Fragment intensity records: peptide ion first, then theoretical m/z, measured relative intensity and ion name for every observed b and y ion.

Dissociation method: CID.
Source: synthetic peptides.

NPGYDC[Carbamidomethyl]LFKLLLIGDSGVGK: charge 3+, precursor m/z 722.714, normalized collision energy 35
303.203 3 y3
360.224 3 y4
366.698 4 y8²⁺
423.240 5 y9²⁺
432.188 4 b4
447.256 14 y5
536.324 3 y11²⁺
547.215 5 b5
548.250 5 b9²⁺
562.283 24 y6
600.372 9 y12²⁺
604.792 18 b10²⁺
619.305 100 y7
661.334 49 b11²⁺
673.906 8 y13²⁺
707.245 12 b6
732.389 50 y8
774.418 80 b13²⁺
802.929 11 b14²⁺
810.463 5 y15²⁺
820.329 8 b7
845.473 49 y9
860.442 9 b15²⁺
867.977 9 y16²⁺
903.958 7 b16²⁺
932.469 8 b17²⁺
949.508 23 y17²⁺
958.557 11 y10
967.398 24 b8
978.019 38 y18²⁺
982.003 43 b18²⁺
1010.514 5 b19²⁺
1026.545 1 y19²⁺
1071.641 5 y11
1095.493 5 b9
1199.736 3 y12
1208.577 4 b10
1321.661 3 b11
1434.745 1 b12

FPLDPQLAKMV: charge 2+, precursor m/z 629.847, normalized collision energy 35
245.128 5 b2
249.127 12 y2
358.213 6 b3
377.222 13 y3
393.731 5 y7²⁺
448.259 9 y4
473.239 89 b4
505.787 3 b9²⁺
507.786 4 y9²⁺
556.313 39 y10²⁺
561.343 9 y5
571.307 72 b10²⁺
698.351 7 b6
786.454 100 y7
811.435 14 b7
882.472 40 b8
901.481 16 y8
1010.567 39 b9
1014.565 15 y9
1111.618 2 y10
1141.607 2 b10

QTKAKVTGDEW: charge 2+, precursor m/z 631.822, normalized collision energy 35
205.097 9 y1
230.114 4 b2
334.140 21 y2
358.208 5 b3
417.703 5 y7²⁺
429.246 9 b4
449.167 7 y3
465.256 9 b9²⁺
506.188 11 y4
517.269 25 y9²⁺
529.777 41 b10²⁺
557.341 12 b5
567.793 100 y10²⁺
607.236 27 y5
656.409 5 b6
706.304 9 y6
757.457 5 b7
814.478 5 b8
834.399 16 y7
905.436 18 y8
929.505 12 b9
1033.531 12 y9
1058.548 2 b10
1134.579 4 y10

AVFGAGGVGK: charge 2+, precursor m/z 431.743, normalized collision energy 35
147.113 3 y1
171.113 25 b2
204.134 3 y2
273.156 5 y7²⁺
303.203 3 y3
318.181 12 b3
346.690 59 y8²⁺
360.224 3 y4
375.203 5 b4
396.224 2 y9²⁺
417.246 13 y5
446.240 7 b5
488.283 6 y6
503.261 3 b6
545.304 25 y7
560.283 1 b7
659.351 5 b8
692.373 100 y8
716.373 6 b9

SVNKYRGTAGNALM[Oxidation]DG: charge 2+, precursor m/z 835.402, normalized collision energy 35
301.151 1 b3
338.102 6 y3
429.246 2 b4
451.186 8 y4
522.223 2 y5
574.794 3 b11²⁺
592.309 3 b5
610.313 2 b12²⁺
636.266 11 y6
666.855 13 b13²⁺
685.330 100 y13²⁺
693.287 52 y7
740.372 16 b14²⁺
742.352 61 y14²⁺
748.410 8 b6
764.324 7 y8
797.886 62 b15²⁺
805.432 3 b7
906.479 6 b8
922.393 4 y10
977.516 10 b9
1034.538 3 b10
1078.495 6 y11
1148.581 9 b11
1219.618 11 b12
1241.558 8 y12
1332.702 15 b13

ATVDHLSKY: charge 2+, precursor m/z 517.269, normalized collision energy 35
173.092 21 b2
182.081 26 y1
255.650 2 y4²⁺
272.160 1 b3
310.176 28 y2
324.179 13 y5²⁺
362.685 2 b7²⁺
381.693 10 y6²⁺
387.187 17 b4
397.208 47 y3
426.732 81 b8²⁺
431.227 80 y7²⁺
481.751 54 y8²⁺
510.292 16 y4
524.246 13 b5
637.330 60 b6
647.351 52 y5
724.362 100 b7
762.378 74 y6
852.457 54 b8
861.446 50 y7
962.494 2 y8

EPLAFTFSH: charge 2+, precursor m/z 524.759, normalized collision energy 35
156.077 10 y1
227.103 3 b2
243.109 10 y2
319.650 1 y5²⁺
340.187 2 b3
355.169 1 y6²⁺
390.177 19 y3
411.224 5 b4
411.711 31 y7²⁺
460.237 5 y8²⁺
491.225 100 y4
558.292 5 b5
638.293 93 y5
659.340 8 b6
709.330 26 y6
806.408 1 b7
822.414 5 y7
893.440 3 b8

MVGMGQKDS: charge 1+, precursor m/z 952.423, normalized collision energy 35
288.138 2 b3
349.172 7 y3
419.178 3 b4
477.230 4 y4
534.252 16 y5
604.258 22 b6
665.292 13 y6
722.314 91 y7
732.353 30 b7
821.382 8 y8
847.380 100 b8